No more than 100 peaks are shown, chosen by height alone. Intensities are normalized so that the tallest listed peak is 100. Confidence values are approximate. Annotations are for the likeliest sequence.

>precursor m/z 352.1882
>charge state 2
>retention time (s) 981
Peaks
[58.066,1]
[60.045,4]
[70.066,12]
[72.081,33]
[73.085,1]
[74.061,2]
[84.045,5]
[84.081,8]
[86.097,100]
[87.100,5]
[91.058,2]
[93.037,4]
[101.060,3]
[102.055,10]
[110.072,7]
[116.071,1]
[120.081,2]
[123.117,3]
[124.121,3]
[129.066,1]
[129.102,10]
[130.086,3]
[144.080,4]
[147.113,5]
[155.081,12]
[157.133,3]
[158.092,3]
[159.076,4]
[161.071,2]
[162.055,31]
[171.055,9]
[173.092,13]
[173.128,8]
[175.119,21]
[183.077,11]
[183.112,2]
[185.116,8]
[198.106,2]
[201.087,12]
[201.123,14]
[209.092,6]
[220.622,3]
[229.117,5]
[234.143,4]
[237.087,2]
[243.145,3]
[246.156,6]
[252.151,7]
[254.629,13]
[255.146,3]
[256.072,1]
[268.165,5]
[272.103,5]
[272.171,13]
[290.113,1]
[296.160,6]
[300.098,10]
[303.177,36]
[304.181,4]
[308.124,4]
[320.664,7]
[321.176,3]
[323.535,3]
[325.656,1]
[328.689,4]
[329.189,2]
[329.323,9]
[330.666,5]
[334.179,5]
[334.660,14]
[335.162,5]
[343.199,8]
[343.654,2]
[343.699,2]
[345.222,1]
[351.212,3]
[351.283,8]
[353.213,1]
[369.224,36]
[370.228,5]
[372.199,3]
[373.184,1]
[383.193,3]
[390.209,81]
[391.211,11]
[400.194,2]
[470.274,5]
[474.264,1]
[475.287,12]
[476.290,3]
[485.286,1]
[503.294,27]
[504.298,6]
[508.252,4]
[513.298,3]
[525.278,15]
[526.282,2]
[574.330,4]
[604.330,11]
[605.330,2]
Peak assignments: 175.119: y1 +R, 246.156: y2 +A, 303.177: y3 +G, 390.209: y4 +S, 503.294: y5 +L, 252.151: y5^2, 574.330: y6 +A, 201.087: b2 +EA, 158.092: y1-NH3, 372.199: y4-H2O, 373.184: y4-NH3, 485.286: y5-H2O, 243.145: y5-H2O^2, 183.077: b2-H2O, 296.160: b3-H2O, 383.193: b4-H2O, 102.055: a1, 173.092: a2, 129.066: int GA, 173.128: int LS-CO, 183.112: int LS-H2O, 201.123: int LS, 60.045: S immonium, 84.045: E-H2O immonium, 86.097: L/I immonium, 87.100: L/I immonium 13C, 304.181: y3 13C, 391.211: y4 13C, 504.298: y5 13C
Peptide candidates:
#1 EALSGAR (confidence 0.99)
Modifications: none
Theoretical neutral mass: 702.3661 Da
Mass error: -6.0 ppm
Intensity explained: 48%
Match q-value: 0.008
From protein: Lysyl oxidase homolog 3 (LOXL3, P58215)
Location: 355-361
Taxon: Homo sapiens
Measured neutral mass: 702.362 Da
Order taken from the database: none

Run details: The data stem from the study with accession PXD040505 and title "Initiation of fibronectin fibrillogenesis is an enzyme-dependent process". Derived from Homo sapiens. Proteolysis: trypsin. The experiment used HCD for fragmentation.